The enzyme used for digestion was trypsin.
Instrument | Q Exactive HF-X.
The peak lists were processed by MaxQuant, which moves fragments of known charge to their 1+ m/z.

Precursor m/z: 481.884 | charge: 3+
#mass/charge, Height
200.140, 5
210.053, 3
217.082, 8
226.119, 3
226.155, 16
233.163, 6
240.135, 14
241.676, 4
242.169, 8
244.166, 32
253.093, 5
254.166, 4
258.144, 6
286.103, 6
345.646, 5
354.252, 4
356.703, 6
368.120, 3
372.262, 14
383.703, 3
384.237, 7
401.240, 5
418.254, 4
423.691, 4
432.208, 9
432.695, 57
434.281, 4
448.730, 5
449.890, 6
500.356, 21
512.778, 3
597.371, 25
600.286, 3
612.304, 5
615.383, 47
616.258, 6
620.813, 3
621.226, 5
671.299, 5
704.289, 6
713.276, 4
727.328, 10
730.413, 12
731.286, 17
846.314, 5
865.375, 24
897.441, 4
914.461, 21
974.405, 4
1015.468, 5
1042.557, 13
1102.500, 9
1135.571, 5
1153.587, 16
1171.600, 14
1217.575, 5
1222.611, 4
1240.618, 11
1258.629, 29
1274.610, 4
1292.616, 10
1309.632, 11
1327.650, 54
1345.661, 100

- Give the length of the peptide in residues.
  It contains 12 residues.

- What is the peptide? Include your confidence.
  SSEKS[Phospho]DDDKKPK [probable, 95%]

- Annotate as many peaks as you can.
  y2-H2O 226.16 | y4-NH3++ 242.17 | y2 244.17 | b3-H2O 286.10 | y3-H2O 354.25 | y6-H2O++ 356.70 | y3 372.26 | b4 432.21 | y4 500.36 | y5-H2O 597.37 | b11-H3PO4++ 600.29 | y5 615.38 | b6-H3PO4 616.26 | y6 730.41 | b7-H3PO4 731.29 | b8-H3PO4 846.31 | y8-H3PO4 914.46 | b9-H3PO4 974.41 | y9-H3PO4 1042.56 | b10-H3PO4 1102.50 | y10-H3PO4 1171.60 | y11-H3PO4 1258.63

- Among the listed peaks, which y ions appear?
  y2, y3, y4, y5 and y6.

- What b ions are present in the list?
  b4.

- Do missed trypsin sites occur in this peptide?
  Cleavage was missed after K4 and K9, for a total of 2.

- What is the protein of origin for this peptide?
  Ras-responsive element-binding protein 1 (RREB1, Q92766), residues 1485 to 1496.